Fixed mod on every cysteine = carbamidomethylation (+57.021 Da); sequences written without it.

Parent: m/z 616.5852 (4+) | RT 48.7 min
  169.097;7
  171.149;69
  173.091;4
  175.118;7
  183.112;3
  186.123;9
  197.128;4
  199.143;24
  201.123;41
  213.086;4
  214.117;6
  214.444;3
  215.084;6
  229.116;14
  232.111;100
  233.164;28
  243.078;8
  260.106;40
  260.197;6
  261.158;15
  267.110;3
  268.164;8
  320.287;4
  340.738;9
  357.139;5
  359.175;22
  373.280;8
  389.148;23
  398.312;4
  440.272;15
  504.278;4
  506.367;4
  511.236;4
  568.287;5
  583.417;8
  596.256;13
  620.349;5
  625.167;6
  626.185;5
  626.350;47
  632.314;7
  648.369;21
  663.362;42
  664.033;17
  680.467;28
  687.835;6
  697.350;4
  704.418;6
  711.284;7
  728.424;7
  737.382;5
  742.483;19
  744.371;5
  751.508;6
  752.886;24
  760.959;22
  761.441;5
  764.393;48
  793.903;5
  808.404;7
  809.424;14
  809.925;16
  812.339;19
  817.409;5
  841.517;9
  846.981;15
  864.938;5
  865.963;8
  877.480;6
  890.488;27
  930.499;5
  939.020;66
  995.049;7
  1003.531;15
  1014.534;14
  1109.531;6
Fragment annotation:
260.197	y2 +LK
373.280	y3 +L
742.483	y7
440.272	y8 2+ +H
704.418	y13 2+
760.959	y14 2+ +L
846.981	y16 2+ +GD
890.488	y17 2+ +S
939.020	y18 2+ +P
626.350	y18 3+
1003.531	y19 2+ +E
199.143	b2 +VV
359.175	b3 +C
930.499	y18-NH3 2+
171.149	a2
357.139	int. PSGD
389.148	int. CVE
Shortlist:
- VVCVEPSGDLGRFPAHGALQLLK (0.99)
Intensity explained: 35% | Bond coverage: 12 of 22 | Species: Toxoplasma gondii | Observed mass: 2462.312 Da | Residues the ladder does not order: G8-D9, G11-A15, G17-Q20, L22-K23
Apparently also in the isolation window: GNPTVEVDLLTDGGCFR, charge 3, m/z 617.30; its peaks: y1 175.118, y5 596.256, b7 697.350, y6 711.284, y7 812.339

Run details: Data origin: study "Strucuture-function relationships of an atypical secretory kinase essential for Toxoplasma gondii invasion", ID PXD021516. This sample is of Toxoplasma gondii GT1 origin. RON4 immunoprecipitate run into SDS-PAGE gel, in-gel trypsin digestion, nanoLC (Easy nLC 1000, C18) on Q Exactive Plus Orbitrap. The proteins were cleaved with trypsin. Tandem mass spectra were obtained on Q Exactive Plus.